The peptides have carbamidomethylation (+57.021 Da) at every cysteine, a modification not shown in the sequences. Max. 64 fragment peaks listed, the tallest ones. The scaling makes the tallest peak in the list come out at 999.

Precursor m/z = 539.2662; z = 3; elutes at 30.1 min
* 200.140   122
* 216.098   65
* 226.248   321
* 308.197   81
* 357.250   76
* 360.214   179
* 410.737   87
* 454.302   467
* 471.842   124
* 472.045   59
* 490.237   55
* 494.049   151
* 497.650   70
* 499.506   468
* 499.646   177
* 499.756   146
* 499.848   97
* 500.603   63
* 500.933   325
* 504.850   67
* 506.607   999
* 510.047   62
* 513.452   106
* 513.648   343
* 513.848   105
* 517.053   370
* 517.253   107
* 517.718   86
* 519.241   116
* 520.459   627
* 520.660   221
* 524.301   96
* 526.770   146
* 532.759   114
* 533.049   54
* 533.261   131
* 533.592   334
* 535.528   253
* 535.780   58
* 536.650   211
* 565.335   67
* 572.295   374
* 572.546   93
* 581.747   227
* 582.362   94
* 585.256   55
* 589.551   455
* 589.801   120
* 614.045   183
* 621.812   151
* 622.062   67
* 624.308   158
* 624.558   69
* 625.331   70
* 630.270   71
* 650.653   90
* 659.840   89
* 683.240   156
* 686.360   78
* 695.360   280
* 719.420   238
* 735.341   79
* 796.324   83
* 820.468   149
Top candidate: KAS[+79.9663]SDNLTHQPPLK
Conf.: 85%
Other possibilities: KASS[+79.9663]DNLTHQPPLK (10%)
Too few site-determining ions to place the modification firmly.
Mods: phosphorylation on S3
Theoretical neutral mass: 1614.7767 Da
Mass error: +0.1 ppm
Cleavages seen: 10 of 13
Precursor neutral mass: 1614.777 Da
Order not shown by the fragments: K1-A2, S4-D5, P12-L13
What each peak is under the best match:
mz,ion
200.140,b_2
308.197,internal-PPL
357.250,y_3
360.214,y_6++
410.737,y_7++
454.302,y_4
506.607,precursor-H3PO4+++
517.718,b_9++
524.301,y_9++
532.759,b_10-H3PO4++
533.261,precursor-H2O+++
533.592,precursor-NH3+++
565.335,y_5-NH3
581.747,b_10++
582.362,y_5
625.331,y_11++
630.270,b_11++
659.840,y_12-H3PO4++
683.240,b_6
686.360,b_13-H3PO4++
695.360,y_13-H3PO4++
719.420,y_6
735.341,b_13++
796.324,b_7
820.468,y_7

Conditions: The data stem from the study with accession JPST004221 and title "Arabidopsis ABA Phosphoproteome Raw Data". Material from Arabidopsis thaliana was analysed. Proteolysis was carried out with trypsin. For these measurements the instrument was Q Exactive and fragmentation was done by HCD.